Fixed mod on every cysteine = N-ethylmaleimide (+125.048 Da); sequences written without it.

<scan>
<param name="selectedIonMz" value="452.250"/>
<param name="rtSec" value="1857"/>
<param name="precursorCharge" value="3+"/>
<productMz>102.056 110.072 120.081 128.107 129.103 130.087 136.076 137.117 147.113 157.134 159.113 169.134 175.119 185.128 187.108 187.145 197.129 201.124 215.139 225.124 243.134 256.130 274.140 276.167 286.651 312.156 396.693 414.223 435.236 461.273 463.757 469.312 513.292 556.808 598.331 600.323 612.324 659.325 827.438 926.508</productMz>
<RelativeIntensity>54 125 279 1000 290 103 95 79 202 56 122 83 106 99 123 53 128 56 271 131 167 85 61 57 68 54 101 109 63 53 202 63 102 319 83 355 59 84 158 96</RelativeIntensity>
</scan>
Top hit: [Acetyl]-LSSVVTQHDAKK (0.80)
Precursor neutral mass: 1353.728 Da
Ion assignments: 147.113 = y1; 461.273 = y4; 598.331 = y5; 827.438 = y7; 414.223 = y7^2; 926.508 = y8; 463.757 = y8^2; 513.292 = y9^2; 556.808 = y10^2; 600.323 = y11^2; 243.134 = b2; 129.103 = y1-H2O; 130.087 = y1-NH3; 225.124 = b2-H2O; 312.156 = b3-H2O; 128.107 = a1; 215.139 = a2; 159.113 = internal SV-CO; 187.108 = internal SV; 201.124 = internal VT; 256.130 = internal SSV-H2O; 274.140 = internal SSV; 110.072 = immonium H

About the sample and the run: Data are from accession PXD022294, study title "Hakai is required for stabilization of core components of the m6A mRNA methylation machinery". The biological source of the sample is Drosophila melanogaster. Conditions of this sample: strain: S2R+; material: cells; silac mix: Hakai knockdown (heavy) vs lacZ control knockdown (light), forward. Digestion protease: trypsin. These are HCD spectra acquired on Q Exactive Plus.